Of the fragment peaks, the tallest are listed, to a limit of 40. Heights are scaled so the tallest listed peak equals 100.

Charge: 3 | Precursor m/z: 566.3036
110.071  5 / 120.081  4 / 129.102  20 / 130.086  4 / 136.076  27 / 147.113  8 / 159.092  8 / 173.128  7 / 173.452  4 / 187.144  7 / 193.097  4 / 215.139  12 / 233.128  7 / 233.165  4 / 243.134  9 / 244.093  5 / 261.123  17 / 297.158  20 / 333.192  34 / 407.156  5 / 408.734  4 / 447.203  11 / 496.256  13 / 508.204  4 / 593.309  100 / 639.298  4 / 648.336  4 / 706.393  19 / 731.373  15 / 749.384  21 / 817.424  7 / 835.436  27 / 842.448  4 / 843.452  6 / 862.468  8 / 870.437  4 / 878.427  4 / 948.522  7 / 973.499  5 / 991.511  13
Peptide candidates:
  IKNEYTIEIPYWK [confident, 99%]
Modified residues: none
Formula: C82H121N17O22
Calculated monoisotopic mass: 1695.8872 Da
Matched intensity: 89%
Bonds covered: 8 of 12
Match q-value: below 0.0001
Protein: dTDP-4-dehydrorhamnose reductase (rfbD, A0AA86AMY1)
Fragment assignments: 129.10 y1-H2O, 130.09 y1-NH3, 136.08 Imm-Y, 147.11 y1, 159.09 Imm-W, 187.14 TI-CO internal, 215.14 TI internal, 233.13 PY-CO internal, 243.13 IE internal, 244.09 NE internal, 261.12 PY internal, 297.16 y4++, 333.19 y2, 407.16 NEY internal, 447.20 PYW internal, 496.26 y3, 508.20 NEYT internal, 593.31 y4, 648.34 b5, 706.39 y5, 731.37 b6-H2O, 749.38 b6, 817.42 y6-H2O, 835.44 y6, 862.47 b7, 948.52 y7, 973.50 b8-H2O, 991.51 b8

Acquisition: Species in the dataset: Sulfurospirillum multivorans and Sulfurospirillum cavolei NBRC 109482. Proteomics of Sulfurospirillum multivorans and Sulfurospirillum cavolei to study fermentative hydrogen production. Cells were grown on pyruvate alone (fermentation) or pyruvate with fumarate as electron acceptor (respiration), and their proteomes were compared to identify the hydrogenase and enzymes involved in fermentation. The sample: material: cells; extract: crude extract, short SDS gel cleanup. Protease for the digest: trypsin. Precursors were fragmented using HCD; instrument: Orbitrap Fusion.